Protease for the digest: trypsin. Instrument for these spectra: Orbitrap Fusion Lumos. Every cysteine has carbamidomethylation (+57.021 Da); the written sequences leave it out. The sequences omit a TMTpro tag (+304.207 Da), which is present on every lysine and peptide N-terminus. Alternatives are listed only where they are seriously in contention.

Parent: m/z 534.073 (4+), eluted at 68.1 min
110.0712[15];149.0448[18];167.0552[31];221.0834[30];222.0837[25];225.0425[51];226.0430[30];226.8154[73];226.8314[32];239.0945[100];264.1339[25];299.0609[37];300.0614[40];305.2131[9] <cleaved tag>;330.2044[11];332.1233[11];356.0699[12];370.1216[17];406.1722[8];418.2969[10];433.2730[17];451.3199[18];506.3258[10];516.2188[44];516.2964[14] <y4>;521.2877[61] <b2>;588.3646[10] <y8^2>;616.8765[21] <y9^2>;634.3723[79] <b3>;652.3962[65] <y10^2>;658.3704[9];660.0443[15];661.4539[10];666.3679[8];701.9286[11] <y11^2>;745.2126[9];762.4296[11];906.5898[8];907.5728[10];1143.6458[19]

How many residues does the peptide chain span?
15 residues in total.

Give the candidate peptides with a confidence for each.
TDIPVAGGAVKPLMR (near certain)

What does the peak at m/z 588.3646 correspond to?
The peak at m/z 588.3646 is the ion y8^2, which here means the last 8 residues (GAVKPLMR), charge 2+.

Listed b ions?
b2 and b3.

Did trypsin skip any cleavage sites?
It has none.